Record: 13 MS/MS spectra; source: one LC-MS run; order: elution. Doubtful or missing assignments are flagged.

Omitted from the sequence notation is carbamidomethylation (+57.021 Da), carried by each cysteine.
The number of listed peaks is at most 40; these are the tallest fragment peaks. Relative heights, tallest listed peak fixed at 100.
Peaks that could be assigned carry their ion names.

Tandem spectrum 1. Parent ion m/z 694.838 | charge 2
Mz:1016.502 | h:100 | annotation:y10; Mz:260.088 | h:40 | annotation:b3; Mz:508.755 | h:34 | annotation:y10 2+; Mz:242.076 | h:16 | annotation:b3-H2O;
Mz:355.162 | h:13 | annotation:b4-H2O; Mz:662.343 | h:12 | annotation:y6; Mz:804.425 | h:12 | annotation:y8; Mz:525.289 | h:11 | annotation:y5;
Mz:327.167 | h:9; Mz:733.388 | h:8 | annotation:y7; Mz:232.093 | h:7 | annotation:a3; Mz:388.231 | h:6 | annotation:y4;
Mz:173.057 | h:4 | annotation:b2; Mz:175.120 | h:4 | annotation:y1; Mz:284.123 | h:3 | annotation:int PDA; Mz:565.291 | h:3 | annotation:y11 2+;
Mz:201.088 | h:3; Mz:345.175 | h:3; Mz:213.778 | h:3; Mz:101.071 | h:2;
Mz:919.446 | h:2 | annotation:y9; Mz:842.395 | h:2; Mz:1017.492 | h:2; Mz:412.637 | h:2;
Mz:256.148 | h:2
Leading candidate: DGSIPDAAHHAAAR 0.99
Modified residues: none | Molecular formula: C57H89N21O20 | Bonds covered: 10 of 13 | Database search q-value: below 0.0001

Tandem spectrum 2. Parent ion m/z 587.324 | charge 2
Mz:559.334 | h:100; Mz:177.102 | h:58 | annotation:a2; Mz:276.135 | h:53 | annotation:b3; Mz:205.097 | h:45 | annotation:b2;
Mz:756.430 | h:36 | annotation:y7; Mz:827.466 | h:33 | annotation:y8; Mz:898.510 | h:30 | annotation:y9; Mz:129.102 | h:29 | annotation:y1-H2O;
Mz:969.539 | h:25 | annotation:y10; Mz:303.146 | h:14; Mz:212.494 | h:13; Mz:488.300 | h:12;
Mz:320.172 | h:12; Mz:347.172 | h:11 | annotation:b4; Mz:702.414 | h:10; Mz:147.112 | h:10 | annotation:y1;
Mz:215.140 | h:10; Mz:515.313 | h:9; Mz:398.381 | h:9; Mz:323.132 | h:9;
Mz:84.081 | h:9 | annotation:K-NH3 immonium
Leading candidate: GFAAAGIRPGEK 0.90
Modified residues: none | Molecular formula: C52H84N16O15 | Bonds covered: 5 of 11 | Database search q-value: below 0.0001

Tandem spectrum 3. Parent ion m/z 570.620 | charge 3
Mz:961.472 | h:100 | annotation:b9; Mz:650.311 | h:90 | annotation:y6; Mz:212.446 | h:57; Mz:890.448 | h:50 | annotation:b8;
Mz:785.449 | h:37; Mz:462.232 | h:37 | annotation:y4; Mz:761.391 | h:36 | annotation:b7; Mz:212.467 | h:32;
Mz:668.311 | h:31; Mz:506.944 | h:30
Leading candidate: RLFGATDEAVSTESAR 0.90
Modified residues: none | Molecular formula: C71H116N22O27 | Bonds covered: 5 of 15 | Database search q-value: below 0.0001

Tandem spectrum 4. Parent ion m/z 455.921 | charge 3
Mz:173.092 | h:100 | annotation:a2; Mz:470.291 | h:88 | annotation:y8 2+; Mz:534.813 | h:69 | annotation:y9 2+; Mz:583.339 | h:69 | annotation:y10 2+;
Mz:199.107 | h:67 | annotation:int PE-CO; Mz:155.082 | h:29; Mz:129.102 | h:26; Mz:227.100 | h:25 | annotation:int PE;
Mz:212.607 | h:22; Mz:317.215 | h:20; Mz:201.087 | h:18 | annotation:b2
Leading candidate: EAPESPLTRLPR 0.90
Modified residues: none | Molecular formula: C59H100N18O19 | Bonds covered: 3 of 11 | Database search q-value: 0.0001

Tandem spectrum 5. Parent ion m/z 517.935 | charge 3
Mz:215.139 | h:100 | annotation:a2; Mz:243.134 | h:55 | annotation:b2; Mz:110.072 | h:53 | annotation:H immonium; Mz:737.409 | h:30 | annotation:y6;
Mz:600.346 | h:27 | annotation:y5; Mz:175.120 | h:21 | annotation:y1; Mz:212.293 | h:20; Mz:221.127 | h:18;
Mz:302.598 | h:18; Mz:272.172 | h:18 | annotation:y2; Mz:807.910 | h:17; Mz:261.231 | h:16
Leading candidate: LELDGTWHQISPR 0.90
Modified residues: none | Molecular formula: C69H106N20O21 | Bonds covered: 5 of 12 | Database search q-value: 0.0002

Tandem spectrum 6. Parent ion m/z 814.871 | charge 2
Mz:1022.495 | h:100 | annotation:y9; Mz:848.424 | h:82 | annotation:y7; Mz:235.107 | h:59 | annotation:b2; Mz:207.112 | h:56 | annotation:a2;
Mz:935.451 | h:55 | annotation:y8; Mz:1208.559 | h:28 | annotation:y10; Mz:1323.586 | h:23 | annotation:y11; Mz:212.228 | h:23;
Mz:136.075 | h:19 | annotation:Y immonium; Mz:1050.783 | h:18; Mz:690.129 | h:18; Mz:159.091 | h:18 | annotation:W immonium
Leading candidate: AYADWSSPVNAEYR 0.90
Modified residues: none | Molecular formula: C73H101N19O24 | Bonds covered: 6 of 13 | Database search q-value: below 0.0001

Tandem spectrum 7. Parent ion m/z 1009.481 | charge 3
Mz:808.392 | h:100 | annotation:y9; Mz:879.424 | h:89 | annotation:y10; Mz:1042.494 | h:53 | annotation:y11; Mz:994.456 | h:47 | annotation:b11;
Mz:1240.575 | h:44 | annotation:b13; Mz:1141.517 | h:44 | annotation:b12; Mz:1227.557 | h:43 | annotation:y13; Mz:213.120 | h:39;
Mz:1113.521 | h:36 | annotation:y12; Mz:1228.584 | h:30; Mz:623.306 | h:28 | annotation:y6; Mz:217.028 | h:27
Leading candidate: AAAADGHADTIFVTSTAAQNAYAGGAGYNAAK 0.90
Modified residues: none | Molecular formula: C130H196N38O46 | Bonds covered: 9 of 31 | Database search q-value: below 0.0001

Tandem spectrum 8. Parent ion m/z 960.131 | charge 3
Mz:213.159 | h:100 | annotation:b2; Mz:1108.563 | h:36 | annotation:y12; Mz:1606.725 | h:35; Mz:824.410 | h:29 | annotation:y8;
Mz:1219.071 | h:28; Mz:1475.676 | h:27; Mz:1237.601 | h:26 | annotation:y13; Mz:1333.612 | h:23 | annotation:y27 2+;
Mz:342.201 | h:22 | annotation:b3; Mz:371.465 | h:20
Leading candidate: LVETGADSEVATVMTHEGGAVSTSLSSSR 0.60

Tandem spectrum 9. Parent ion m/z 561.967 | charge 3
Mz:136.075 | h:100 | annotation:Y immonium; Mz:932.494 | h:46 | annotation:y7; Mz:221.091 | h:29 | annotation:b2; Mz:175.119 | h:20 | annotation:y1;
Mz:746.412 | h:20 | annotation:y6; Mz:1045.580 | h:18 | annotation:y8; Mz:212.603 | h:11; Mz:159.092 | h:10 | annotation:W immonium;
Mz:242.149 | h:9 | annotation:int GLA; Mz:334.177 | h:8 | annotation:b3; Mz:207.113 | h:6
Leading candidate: YGLAAYIWTNDLKR 0.90
Modified residues: none | Molecular formula: C79H118N20O21 | Bonds covered: 6 of 13 | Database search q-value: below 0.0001

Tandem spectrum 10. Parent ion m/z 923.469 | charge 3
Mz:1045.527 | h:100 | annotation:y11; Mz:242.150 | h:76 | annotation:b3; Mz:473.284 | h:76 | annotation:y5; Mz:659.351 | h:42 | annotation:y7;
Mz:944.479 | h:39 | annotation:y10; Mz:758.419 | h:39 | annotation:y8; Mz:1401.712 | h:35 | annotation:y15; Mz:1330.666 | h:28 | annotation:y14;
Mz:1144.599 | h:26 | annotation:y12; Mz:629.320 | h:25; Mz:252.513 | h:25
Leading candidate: AVAMGQAPDVVKEAAGEVTADVADGGLAR 0.90
Modified residues: none | Molecular formula: C116H194N34O42S | Bonds covered: 9 of 28 | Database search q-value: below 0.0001

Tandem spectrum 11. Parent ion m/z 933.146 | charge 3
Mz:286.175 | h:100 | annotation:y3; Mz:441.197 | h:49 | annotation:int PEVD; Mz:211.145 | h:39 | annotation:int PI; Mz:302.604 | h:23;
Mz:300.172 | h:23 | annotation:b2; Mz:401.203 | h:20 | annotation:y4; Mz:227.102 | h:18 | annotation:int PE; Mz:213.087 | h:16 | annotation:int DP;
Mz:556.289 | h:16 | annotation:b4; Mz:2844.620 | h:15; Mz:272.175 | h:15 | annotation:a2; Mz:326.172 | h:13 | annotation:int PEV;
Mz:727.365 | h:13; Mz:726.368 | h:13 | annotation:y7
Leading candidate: IWQQIFDNNLGASGVKATQPEVDPIG 0.60

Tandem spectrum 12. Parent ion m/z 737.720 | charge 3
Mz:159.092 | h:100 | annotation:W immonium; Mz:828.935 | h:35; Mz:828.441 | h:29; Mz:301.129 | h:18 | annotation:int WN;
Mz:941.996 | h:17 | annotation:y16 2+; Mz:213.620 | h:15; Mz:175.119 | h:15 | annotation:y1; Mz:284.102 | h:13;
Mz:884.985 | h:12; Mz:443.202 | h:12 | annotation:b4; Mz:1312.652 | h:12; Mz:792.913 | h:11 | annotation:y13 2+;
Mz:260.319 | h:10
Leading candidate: AAWNIANWENVAQRLEVAR 0.90
Modified residues: none | Molecular formula: C98H151N31O28 | Bonds covered: 4 of 18 | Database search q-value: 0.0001

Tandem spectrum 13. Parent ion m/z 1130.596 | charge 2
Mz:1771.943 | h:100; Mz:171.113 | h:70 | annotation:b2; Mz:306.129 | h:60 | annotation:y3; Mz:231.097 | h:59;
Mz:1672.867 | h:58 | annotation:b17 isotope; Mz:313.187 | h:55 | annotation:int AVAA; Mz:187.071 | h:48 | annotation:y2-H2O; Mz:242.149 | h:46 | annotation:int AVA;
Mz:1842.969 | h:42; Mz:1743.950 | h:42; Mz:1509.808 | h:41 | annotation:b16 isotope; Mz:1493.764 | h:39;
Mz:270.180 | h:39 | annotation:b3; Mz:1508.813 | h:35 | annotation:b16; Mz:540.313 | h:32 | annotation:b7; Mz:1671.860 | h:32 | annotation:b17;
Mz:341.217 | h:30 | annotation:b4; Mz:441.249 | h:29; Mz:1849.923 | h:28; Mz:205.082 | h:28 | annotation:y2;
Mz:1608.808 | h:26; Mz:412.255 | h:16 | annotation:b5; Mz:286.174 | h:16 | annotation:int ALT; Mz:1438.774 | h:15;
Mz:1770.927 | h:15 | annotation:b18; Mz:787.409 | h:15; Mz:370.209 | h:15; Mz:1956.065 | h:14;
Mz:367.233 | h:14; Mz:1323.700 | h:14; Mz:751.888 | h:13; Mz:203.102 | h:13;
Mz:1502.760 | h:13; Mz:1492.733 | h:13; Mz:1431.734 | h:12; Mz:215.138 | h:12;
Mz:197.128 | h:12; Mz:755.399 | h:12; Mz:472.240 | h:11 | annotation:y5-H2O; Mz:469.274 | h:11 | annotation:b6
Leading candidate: VAVAAGALDGLLDRDAYVALTEG 0.99
Modified residues: none | Molecular formula: C99H162N26O34 | Bonds covered: 11 of 22 | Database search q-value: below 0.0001

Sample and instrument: organism=Microbacterium sp. Sample details: strain: Viu2A. Protease for the digest: trypsin. MS used: Q Exactive HF.